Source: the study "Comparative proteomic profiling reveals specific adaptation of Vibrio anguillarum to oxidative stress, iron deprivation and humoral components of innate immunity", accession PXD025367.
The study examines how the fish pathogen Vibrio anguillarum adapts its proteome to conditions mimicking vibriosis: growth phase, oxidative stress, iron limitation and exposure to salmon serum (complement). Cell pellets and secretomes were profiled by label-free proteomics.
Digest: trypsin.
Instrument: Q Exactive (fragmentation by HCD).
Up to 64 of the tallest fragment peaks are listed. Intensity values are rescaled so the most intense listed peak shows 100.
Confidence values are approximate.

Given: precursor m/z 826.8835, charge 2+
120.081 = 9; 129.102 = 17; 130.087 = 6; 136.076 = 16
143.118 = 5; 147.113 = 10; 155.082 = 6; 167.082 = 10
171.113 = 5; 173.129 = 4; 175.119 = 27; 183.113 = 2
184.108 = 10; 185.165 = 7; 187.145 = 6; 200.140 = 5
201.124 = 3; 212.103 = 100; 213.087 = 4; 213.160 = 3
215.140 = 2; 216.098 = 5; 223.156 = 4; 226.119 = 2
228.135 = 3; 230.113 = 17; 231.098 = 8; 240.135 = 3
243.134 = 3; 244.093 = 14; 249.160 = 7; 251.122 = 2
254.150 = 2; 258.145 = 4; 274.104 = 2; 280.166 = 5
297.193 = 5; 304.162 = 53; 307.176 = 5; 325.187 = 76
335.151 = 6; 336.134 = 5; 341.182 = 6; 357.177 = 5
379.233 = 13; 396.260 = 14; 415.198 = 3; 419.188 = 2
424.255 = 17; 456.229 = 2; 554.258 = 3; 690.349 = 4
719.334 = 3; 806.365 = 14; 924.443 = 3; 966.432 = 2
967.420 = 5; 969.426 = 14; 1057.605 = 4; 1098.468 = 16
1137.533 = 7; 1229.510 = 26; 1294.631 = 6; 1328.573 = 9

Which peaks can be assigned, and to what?
175.12 = y1; 304.16 = y2; 419.19 = y3; 719.33 = y6; 806.37 = y7; 969.43 = y8; 1098.47 = y9; 1229.51 = y10; 1328.57 = y11; 212.10 = b2; 325.19 = b3; 424.26 = b4; 307.18 = b3-H2O; 184.11 = a2; 297.19 = a3; 396.26 = a4; 185.17 = int LV-CO; 200.14 = int NL-CO; 213.16 = int LV; 228.14 = int NL; 136.08 = Imm-Y

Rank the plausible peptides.
PNLVMEYSNSVDER (confident, 99%)

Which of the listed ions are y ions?
y1, y2, y3, y6, y7, y8, y9, y10 and y11.

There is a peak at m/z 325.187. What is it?
m/z 325.187 is due to b3, that is, the first 3 residues (PNL), charge 1+.

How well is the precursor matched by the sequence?
The deviation from the calculated m/z of 826.8829 is +0.8 ppm.